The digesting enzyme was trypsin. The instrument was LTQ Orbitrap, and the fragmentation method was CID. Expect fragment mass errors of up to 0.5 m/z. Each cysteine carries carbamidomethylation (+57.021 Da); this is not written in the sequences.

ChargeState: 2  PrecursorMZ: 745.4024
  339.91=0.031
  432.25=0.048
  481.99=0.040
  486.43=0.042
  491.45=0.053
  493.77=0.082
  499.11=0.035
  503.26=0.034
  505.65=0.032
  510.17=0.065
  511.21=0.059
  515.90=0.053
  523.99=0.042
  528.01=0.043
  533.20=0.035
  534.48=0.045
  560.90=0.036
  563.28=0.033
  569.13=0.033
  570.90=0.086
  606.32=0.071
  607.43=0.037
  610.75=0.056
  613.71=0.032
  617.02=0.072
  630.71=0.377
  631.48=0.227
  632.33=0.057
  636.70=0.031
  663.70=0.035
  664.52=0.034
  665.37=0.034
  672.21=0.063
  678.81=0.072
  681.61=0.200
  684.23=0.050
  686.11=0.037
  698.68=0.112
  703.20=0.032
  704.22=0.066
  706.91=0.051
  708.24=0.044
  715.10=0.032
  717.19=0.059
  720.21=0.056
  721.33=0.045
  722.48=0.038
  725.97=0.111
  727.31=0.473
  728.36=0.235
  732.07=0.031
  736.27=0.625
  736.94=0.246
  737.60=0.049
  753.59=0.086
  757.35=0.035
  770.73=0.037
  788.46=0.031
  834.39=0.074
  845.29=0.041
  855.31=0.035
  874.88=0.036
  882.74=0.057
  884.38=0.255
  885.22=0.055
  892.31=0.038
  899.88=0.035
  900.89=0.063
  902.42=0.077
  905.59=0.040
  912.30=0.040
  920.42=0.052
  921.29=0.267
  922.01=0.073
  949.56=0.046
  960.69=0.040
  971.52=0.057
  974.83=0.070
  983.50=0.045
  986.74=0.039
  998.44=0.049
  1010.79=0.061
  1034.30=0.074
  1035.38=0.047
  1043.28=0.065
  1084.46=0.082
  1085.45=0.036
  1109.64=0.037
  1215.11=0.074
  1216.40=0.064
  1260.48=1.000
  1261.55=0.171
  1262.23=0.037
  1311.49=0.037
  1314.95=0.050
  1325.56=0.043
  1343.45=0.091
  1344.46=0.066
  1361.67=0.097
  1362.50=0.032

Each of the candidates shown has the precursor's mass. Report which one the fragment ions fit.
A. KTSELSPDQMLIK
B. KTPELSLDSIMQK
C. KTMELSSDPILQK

KTPELSLDSIMQK, listed as B. Totals of matched b and y ions: 9 for A, 16 for B and 7 for C.

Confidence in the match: confident, 99%
Peak annotations: 569.13 = b5 | 606.32 = y5 | 607.43 = y5 isotope | 630.71 = y11²⁺ | 681.61 = y12²⁺ | 703.20 = y6-H2O | 704.22 = y6-NH3 | 736.27 = p-H2O²⁺ | 834.39 = y7 | 884.38 = b8 | 885.22 = b8 isotope | 921.29 = y8 | 971.52 = b9 | 1084.46 = b10 | 1085.45 = b10 isotope | 1260.48 = y11 | 1261.55 = y11 isotope | 1325.56 = b12-H2O | 1343.45 = b12 | 1361.67 = y12 | 1362.50 = y12 isotope